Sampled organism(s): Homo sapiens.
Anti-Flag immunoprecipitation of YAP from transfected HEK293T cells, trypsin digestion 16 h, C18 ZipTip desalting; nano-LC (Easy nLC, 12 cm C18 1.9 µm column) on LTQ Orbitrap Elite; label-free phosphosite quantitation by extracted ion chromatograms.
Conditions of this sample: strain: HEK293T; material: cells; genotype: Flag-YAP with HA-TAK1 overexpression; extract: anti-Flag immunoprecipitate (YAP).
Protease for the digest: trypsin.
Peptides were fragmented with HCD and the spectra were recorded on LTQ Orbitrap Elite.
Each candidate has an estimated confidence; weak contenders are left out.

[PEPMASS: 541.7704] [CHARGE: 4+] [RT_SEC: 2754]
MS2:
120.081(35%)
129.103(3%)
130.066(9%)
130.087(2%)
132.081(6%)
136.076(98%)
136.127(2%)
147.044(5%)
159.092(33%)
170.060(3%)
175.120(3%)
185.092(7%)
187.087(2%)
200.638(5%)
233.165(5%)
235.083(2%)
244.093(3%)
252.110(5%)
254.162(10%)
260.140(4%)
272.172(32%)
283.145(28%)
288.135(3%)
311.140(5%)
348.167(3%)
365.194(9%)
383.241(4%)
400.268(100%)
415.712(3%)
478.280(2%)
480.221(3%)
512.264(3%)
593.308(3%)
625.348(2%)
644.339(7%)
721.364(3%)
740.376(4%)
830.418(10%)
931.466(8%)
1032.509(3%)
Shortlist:
1. YFLNHIDQTTTWQ(deam)DPRK, strong
PTMs: deamidation on Q13 | Theoretical neutral mass: 2163.0385 Da | Error: +6.4 ppm | Intensity explained: 81% | Bonds covered: 6 of 16 | From protein: Transcriptional coactivator YAP1 (YAP1, P46937) | Residues: 188-204 | Neutral mass: 2163.052 Da
Interpreted peaks:
120.081: immonium F
129.103: y1-H2O+
130.087: y1-NH3+
136.076: immonium Y
159.092: immonium W
200.638: y3++
244.093: int. DQ
252.110: int. NH
254.162: int. PR
260.140: int. TW-CO
283.145: a2+
288.135: int. TW
311.140: b2+
365.194: int. LNH
383.241: y3-NH3+
400.268: y3+
415.712: y6++
478.280: int. LNHI
480.221: int. NHID
512.264: int. FLNH
644.339: y5+
830.418: y6+
931.466: y7+
1032.509: y8+